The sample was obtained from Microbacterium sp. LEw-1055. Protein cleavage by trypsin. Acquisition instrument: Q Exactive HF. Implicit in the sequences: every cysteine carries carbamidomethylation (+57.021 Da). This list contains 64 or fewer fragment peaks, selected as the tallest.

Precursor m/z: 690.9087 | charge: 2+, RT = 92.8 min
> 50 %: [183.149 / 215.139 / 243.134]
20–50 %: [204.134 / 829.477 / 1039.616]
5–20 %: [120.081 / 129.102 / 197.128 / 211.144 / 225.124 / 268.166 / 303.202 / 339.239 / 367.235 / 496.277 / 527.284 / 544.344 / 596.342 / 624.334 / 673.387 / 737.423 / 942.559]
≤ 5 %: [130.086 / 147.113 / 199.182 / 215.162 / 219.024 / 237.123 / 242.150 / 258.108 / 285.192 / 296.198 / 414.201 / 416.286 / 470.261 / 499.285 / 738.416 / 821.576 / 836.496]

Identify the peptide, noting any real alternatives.
* ELVPLGVEGAIVGK - 0.99

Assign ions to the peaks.
mz,ion
129.10,y1-H2O
130.09,y1-NH3
147.11,y1
183.15,int. PL-CO
197.13,int. VP
204.13,y2
211.14,int. PL
215.14,a2
225.12,b2-H2O
242.15,int. GAI
243.13,b2
258.11,int. EGA
268.17,int. PLG
285.19,y3-H2O
303.20,y3
367.24,int. VPLG
416.29,y4
496.28,int. PLGVE
544.34,y6
673.39,y7
829.48,y9
942.56,y10
1039.62,y11

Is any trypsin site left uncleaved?
Count: 0.